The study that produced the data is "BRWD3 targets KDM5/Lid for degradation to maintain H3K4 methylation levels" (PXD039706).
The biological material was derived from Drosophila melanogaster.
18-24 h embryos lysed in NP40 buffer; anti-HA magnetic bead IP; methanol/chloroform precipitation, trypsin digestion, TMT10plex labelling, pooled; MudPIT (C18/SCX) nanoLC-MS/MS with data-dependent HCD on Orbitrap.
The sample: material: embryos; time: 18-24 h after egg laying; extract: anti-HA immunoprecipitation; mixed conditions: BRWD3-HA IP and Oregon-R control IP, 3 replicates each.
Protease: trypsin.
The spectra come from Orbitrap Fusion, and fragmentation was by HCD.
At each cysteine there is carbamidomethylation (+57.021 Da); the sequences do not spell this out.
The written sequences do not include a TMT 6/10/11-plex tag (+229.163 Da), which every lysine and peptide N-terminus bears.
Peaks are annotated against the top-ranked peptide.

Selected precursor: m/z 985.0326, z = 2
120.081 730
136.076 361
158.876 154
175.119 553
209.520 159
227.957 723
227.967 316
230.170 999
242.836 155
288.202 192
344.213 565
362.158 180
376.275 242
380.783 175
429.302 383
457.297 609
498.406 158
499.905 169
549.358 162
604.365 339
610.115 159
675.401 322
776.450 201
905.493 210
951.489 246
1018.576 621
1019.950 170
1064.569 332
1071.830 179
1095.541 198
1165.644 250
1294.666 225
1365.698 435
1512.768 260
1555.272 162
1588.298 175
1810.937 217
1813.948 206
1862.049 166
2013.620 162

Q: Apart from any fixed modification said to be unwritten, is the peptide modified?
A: No modification to report.

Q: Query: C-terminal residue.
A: Arginine, written R.

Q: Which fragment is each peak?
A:
  175.12 y1 +R
  951.49 y8
  1064.57 y9 +L
  1294.67 y11 +TE
  1365.70 y12 +A
  1512.77 y13 +F
  344.21 b1 +N
  457.30 b2 +L
  604.37 b3 +F
  675.40 b4 +A
  776.45 b5 +T
  905.49 b6 +E
  1018.58 b7 +L
  1165.64 b8 +F
  429.30 a2
  120.08 imm(F)
  230.17 tag ion

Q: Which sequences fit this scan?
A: {"NLFATELFQTLATDR": 0.99}

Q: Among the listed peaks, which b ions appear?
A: b1, b2, b3, b4, b5, b6, b7 and b8.

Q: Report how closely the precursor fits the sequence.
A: Error in ppm: -0.7 (calculated m/z 985.0332).